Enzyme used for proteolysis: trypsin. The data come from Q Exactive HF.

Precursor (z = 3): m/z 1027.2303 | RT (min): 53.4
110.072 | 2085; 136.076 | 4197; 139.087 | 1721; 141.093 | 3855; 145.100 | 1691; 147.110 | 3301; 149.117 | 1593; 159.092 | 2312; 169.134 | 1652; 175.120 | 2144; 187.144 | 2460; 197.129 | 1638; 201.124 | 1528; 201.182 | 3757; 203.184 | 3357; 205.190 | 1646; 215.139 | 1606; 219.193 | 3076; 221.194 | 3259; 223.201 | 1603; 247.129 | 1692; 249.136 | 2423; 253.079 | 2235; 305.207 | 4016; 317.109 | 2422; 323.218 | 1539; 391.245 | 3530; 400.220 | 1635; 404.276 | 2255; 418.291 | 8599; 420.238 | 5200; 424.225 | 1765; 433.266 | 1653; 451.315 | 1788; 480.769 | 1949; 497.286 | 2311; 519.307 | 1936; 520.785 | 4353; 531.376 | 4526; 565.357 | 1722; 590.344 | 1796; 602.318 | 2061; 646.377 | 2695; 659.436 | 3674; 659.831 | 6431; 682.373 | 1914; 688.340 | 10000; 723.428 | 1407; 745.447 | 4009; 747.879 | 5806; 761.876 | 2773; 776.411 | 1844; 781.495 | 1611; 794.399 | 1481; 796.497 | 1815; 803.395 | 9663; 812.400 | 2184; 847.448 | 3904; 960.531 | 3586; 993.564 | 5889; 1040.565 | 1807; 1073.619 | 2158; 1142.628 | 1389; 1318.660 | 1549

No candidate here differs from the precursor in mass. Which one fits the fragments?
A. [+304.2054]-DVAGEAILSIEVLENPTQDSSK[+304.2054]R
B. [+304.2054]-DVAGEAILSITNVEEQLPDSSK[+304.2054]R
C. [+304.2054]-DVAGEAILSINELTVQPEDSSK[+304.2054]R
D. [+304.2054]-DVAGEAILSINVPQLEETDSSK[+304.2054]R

Option B.

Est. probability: 0.99
Fragment ions: y(6) (993.564); b(1) (420.238); b(6) (847.448); b(7) (960.531); y(4)^2 (391.245); y(6)^2 (497.286); b(8) (1073.619); y(1) (175.120); b(2) (519.307); y(9)^2 (682.373); b(5) (776.411); b(3) (590.344); y(4) (781.495); b(9)-H2O (1142.628)